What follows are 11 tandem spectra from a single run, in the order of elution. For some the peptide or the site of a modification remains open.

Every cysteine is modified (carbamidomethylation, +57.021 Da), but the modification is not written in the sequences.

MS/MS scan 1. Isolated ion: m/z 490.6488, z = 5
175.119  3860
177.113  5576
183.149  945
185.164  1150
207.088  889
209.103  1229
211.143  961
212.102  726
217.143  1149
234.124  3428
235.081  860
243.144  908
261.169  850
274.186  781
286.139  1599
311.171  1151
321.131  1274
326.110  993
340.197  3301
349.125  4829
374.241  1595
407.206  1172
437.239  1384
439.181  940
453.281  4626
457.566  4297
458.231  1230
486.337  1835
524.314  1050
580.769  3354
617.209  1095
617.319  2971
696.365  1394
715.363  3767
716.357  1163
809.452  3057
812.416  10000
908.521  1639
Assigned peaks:
ion	m/z
y_4	374.241
y_7 +PED	715.363
y_8 +P	812.416
b_3 +KGG	243.144
b_4 +P	340.197
b_5 +L	453.281
b_6 +A	524.314
b_8 +DG	696.365
b_9 +I	809.452
b_10 +V	908.521
b_7-H2O^2	311.171
int GGP	212.102
int DGI	286.139
int PPED	439.181
Proposed peptide: KGGPLADGIVIT(+79.97)PSHNPPEDGGIK [65%]; else KGGPLADGIVITPS(+79.97)HNPPEDGGIK [25%]

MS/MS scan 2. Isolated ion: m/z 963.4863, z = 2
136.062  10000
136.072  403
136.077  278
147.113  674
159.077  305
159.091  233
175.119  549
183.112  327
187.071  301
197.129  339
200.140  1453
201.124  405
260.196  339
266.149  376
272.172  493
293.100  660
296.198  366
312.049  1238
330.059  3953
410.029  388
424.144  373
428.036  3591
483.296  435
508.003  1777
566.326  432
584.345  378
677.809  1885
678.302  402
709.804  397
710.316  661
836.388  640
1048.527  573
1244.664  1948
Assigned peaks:
ion	m/z
y_1 +K	147.113
y_2 +I	260.196
y_7	836.388
y_9 +VI	1048.527
y_11 +PV	1244.664
b_2 +AK	200.140
b_2-NH3	183.112
b_5-H2O	483.296
b_6-H3PO4	584.345
Proposed peptide: AKSTLT(+79.97)PVVISNMDEIK [50%]; else AKS(+79.97)TLTPVVISNMDEIK [20%]; else AKST(+79.97)LTPVVISNMDEIK [15%]

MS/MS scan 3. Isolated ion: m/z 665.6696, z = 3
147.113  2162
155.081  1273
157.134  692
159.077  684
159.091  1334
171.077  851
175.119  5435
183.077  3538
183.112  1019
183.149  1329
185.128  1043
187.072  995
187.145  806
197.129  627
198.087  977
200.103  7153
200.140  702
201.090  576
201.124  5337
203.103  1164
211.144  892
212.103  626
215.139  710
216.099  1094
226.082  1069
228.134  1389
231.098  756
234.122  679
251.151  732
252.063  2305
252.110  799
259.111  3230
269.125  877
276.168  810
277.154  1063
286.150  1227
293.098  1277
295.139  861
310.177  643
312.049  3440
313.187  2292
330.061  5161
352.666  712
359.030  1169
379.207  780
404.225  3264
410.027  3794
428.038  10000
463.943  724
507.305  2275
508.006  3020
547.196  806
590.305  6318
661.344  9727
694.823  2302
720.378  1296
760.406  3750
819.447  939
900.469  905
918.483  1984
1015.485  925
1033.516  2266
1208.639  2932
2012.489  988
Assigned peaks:
ion	m/z
y_1 +R	175.119
y_2 +T	276.168
y_3 +Q	404.225
y_4 +W	590.305
y_5 +A	661.344
y_6 +V	760.406
y_8 +GT	918.483
y_9 +D	1033.516
b_2 +AQ	200.103
b_3 +L	313.187
y_8-H2O	900.469
y_9-H2O	1015.485
b_2-NH3	183.077
Imm-W	159.091
Proposed peptide: AQLYALNTSDGTVAWQTR [99%]
Calculated mass: 1993.9858 Da
Order not fixed by the main ion series: A1-Q2, Y4-S9, G11-T12

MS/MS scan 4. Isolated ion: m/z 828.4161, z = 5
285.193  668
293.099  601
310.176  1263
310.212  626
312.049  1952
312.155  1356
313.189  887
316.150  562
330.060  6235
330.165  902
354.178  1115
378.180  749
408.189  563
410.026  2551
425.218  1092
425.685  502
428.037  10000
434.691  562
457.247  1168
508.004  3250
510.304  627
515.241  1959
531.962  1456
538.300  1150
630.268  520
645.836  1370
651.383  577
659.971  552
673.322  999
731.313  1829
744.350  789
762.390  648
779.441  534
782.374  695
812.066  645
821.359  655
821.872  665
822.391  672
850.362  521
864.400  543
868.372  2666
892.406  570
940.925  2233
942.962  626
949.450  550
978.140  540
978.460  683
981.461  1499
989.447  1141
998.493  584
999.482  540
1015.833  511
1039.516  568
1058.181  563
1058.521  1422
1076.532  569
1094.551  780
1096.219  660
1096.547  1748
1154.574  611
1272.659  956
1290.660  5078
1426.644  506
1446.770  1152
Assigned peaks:
ion	m/z
y_3 +CAK	378.180
y_4 +H	515.241
y_5 +D	630.268
y_6 +T	731.313
y_7 +H	868.372
y_7^2	434.691
y_8 +L	981.461
y_9 +I	1094.551
y_11 +PV	1290.660
y_11^2	645.836
y_13 +GV	1446.770
y_18^2	1039.516
y_29^3	1058.181
b_3 +TDV	316.150
b_22^2	1096.547
y_7-H2O	850.362
y_7-H2O^2	425.685
y_9-H2O	1076.532
y_11-H2O	1272.659
int PVI	310.212
int DVP	312.155
int GAAI	313.189
int PQGA	354.178
int PQGAA	425.218
int PQGAAI	538.300
y_29^3 iso1	1058.521
Proposed peptide: TDVPQGAAILGAISGAHHVHQMAEHYGVPVILHTDHCAK [90%]
Calculated mass: 4137.0425 Da
Order not fixed by the main ion series: T1-V3, P4-L10, G11-Q21, A23-Y26, G27-V28, P29-V30, C37-K39

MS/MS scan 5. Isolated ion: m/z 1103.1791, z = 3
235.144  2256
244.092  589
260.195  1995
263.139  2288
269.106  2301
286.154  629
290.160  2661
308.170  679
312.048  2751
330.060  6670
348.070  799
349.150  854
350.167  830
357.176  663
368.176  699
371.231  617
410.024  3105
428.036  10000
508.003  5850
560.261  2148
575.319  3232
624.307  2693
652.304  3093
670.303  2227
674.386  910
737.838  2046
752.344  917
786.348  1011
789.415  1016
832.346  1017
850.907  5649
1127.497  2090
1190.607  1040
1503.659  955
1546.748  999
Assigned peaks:
ion	m/z
y_2 +LK	260.195
y_4 +WE	575.319
y_5 +V	674.386
y_6 +D	789.415
y_10	1190.607
b_2 +HM	269.106
b_3 +V	368.176
b_5 +FH	652.304
b_9^2	560.261
b_11^2 +YG	670.303
y_3-H2O	371.231
b_3-H2O	350.167
a_5	624.307
int QYG	349.150
int NEL	357.176
Proposed peptide: HMVFHPNQQYGYCVNELNSSIDVWELK [90%]
Calculated mass: 3306.5227 Da
Order not fixed by the main ion series: H1-M2, F4-H5, P6-Q9, Y10-G11, Y12-L17, N18-I21, W24-E25, L26-K27

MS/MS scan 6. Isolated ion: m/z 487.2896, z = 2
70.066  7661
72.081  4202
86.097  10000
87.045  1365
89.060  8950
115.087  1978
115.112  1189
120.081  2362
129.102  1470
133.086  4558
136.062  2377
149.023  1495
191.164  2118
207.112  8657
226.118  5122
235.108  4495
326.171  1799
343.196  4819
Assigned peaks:
ion	m/z
y_3 +PQV	343.196
b_2 +SF	235.108
y_3-NH3	326.171
a_2	207.112
int PQ	226.118
Imm-P	70.066
Imm-V	72.081
Imm-L/I	86.097
Imm-F	120.081
Proposed peptide: SFIGLLPQV [90%]
Calculated mass: 972.5644 Da
Order not fixed by the main ion series: S1-F2, I3-L6, P7-V9

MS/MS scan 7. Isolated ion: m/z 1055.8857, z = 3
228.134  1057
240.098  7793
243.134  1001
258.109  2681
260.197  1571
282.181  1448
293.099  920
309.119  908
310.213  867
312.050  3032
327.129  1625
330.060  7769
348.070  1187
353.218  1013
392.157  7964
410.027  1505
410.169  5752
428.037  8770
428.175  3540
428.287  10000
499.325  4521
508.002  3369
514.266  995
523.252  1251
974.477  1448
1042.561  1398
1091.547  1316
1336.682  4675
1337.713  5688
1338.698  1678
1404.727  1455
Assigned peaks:
ion	m/z
y_2 +LK	260.197
y_4 +PA	428.287
y_5 +A	499.325
b_2 +EQ	258.109
b_2-H2O	240.098
b_3-H2O	327.129
b_4-H2O	428.175
int GGI	228.134
int IAP	282.181
int IPV	310.213
int IAPA	353.218
Proposed peptide: EQSTIPVITGGIGVCHIFVDETAEIAPALK [30%]; else EQSTIPVITGGIGVCHIFVDETAELAPALK [30%]; else none of these [40%]

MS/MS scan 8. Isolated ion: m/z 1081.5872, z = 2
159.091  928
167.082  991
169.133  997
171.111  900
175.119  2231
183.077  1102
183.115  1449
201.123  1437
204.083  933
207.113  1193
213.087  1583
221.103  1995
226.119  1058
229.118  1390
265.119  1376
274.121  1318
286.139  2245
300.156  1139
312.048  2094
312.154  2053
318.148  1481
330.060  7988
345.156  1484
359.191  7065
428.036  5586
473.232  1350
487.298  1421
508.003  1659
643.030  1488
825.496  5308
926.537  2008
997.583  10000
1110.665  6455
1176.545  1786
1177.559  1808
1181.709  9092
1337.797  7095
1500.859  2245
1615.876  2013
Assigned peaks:
ion	m/z
y_1 +R	175.119
y_5	487.298
y_9	825.496
y_10 +T	926.537
y_11 +A	997.583
y_12 +I	1110.665
y_13 +A	1181.709
y_15 +GV	1337.797
y_16 +Y	1500.859
y_17 +D	1615.876
b_4-H2O	345.156
int LAD	300.156
Proposed peptide: GASFLADYGVAIATGPLAGLAAR [90%]
Calculated mass: 2161.1532 Da
Order not fixed by the main ion series: G1-A6, G9-V10, G15-A18, G19-A22

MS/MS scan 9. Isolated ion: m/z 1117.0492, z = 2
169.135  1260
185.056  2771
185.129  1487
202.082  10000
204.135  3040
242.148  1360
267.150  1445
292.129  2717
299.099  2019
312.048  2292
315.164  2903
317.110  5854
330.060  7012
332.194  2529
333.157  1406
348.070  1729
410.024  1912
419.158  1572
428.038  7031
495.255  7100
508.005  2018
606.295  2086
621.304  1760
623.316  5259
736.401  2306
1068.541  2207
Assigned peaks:
ion	m/z
y_2 +GK	204.135
y_3 +Q	332.194
y_4 +Y	495.255
y_5 +Q	623.316
y_6 +L	736.401
y_9 +NFA	1068.541
b_2 +NS	202.082
b_3 +D	317.110
y_3-NH3	315.164
y_5-NH3	606.295
b_2-NH3	185.056
b_3-H2O	299.099
int AL	185.129
int LQ	242.148
int QY	292.129
int NFA	333.157
Proposed peptide: NSDFFGLVDGLNFALQYQGK [90%]
Calculated mass: 2232.0851 Da
Order not fixed by the main ion series: N1-S2, F4-L11, N12-A14, G19-K20

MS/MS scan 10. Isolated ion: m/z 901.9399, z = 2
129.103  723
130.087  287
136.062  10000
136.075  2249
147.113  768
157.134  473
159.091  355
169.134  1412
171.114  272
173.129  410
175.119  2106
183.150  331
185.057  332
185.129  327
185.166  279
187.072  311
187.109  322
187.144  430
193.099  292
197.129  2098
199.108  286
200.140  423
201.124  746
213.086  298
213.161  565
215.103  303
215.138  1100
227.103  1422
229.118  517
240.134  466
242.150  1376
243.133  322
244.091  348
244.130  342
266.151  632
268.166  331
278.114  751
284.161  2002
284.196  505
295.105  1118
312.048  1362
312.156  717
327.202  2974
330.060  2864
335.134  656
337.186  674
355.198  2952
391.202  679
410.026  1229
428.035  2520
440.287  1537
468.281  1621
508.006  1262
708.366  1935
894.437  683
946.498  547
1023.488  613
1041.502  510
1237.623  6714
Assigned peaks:
ion	m/z
y_1 +R	175.119
y_6	708.366
y_8 +AD	894.437
y_9 +F	1041.502
y_11 +PV	1237.623
b_2 +TL	215.138
y_9-H2O	1023.488
b_2-H2O	197.129
b_3-H3PO4	284.161
b_4-H3PO4	355.198
b_5-H3PO4	468.281
a_2	187.144
Proposed peptide: TLS(+79.97)ALPVFADSLFADR [60%]; else T(+79.97)LSALPVFADSLFADR [40%]

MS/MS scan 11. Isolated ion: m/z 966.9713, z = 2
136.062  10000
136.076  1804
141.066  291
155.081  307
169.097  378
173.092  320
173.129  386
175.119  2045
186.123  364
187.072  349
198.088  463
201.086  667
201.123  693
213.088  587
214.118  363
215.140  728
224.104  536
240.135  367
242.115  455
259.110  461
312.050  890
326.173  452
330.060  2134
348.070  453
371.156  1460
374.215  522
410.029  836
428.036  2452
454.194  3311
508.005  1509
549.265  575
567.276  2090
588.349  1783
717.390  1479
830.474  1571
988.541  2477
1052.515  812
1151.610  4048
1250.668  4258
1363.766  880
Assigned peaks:
ion	m/z
y_1 +R	175.119
y_3 +AQ	374.215
y_5 +TL	588.349
y_6 +E	717.390
y_7 +L	830.474
y_9 +SA	988.541
y_10 +Y	1151.610
y_11 +V	1250.668
y_12 +I	1363.766
b_3-H3PO4	242.115
b_4-H3PO4	371.156
int TA-H2O	155.081
int TA	173.092
int AE	201.086
int TI	215.140
Imm-Y	136.076
Proposed peptide: S(+79.97)TAETIVYSALETLAQR [70%]; else ST(+79.97)AETIVYSALETLAQR [20%]; else STAET(+79.97)IVYSALETLAQR [5%]

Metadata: Organism of origin: Klebsiella pneumoniae. Phosphoproteomics of bacteria using a phosphopeptide enrichment protocol designed to identify over 1000 phosphopeptides from a single bacterial sample, used to define serine/threonine phosphorylation motifs. Sample conditions: extract: phosphopeptide enrichment. Digestion of the proteins employed trypsin. Source instrument: TripleTOF 5600.